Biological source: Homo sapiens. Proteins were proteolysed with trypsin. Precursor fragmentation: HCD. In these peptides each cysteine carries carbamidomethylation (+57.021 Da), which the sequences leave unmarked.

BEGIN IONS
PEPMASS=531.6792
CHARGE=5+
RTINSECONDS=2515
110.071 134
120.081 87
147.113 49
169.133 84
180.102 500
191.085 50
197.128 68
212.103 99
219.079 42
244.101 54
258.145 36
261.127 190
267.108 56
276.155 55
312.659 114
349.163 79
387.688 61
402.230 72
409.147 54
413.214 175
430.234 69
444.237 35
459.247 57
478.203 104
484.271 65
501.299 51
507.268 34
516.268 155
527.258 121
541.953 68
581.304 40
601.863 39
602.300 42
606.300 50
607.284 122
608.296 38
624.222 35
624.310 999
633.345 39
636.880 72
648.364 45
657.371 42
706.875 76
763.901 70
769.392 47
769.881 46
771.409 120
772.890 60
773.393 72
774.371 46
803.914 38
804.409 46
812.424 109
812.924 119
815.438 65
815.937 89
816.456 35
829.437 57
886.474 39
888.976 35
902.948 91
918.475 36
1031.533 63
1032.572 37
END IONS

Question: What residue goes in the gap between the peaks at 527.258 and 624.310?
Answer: Spacing 97.052 -> proline (P), residue mass 97.053.

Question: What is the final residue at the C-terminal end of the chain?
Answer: Lysine [K].

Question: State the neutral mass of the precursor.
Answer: Neutral mass = 5 × (m/z − 1.00728) = 2653.360 Da.

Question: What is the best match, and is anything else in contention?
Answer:
* LM(ox)ATLRNTNPNFVRCIIPNHEK 0.99

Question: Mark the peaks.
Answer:
147.11 y1
276.16 y2
413.21 y3
527.26 y4
624.31 y5
312.66 y5^2
633.35 y10^2
706.88 y11^2
763.90 y12^2
812.42 y13^2
541.95 y13^3
261.13 b2
459.25 b8^2
1031.53 b9
516.27 b9^2
902.95 b15^2
602.30 b15^3
258.15 y2-H2O
606.30 y5-H2O
607.28 y5-NH3
803.91 y13-NH3^2
197.13 b2-CH4SO
507.27 b9-H2O^2
191.09 internal M(ox)A-CO
212.10 internal NP
219.08 internal M(ox)A
267.11 internal HE
349.16 internal PNH
478.20 internal PNHE
774.37 internal PNFVRC
110.07 imm. H
120.08 imm. F
804.41 y13-NH3^2 iso1
812.92 y13^2 iso1